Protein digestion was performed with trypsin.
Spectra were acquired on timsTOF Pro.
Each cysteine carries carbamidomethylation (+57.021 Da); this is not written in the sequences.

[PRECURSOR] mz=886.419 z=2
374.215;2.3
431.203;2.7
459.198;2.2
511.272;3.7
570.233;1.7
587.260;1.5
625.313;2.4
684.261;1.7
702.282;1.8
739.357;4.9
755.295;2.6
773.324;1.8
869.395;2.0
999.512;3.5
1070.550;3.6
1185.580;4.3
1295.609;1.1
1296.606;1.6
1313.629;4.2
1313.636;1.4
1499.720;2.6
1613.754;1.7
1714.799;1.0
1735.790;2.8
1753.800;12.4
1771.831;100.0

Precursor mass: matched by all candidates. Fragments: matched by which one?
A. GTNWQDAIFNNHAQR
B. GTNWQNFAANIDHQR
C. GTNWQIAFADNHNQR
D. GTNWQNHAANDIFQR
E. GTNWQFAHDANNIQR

The peptide is GTNWQDAIFNNHAQR (A).

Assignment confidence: 0.99
Fragment ions: 1771.83 (precursor) | 739.36 (y6) | 1185.58 (y10) | 511.27 (y4) | 1070.55 (y9) | 999.51 (y8) | 431.20 (a4) | 1499.72 (y12) | 625.31 (y5) | 374.22 (y3) | 459.20 (b4) | 869.40 (b8-NH3) | 702.28 (b6) | 773.32 (b7) | 570.23 (b5-NH3) | 684.26 (b6-H2O) | 1613.75 (y13) | 1296.61 (y11-NH3) | 587.26 (b5) | 1313.64 (y11) | 1295.61 (y11-H2O) | 1714.80 (y14)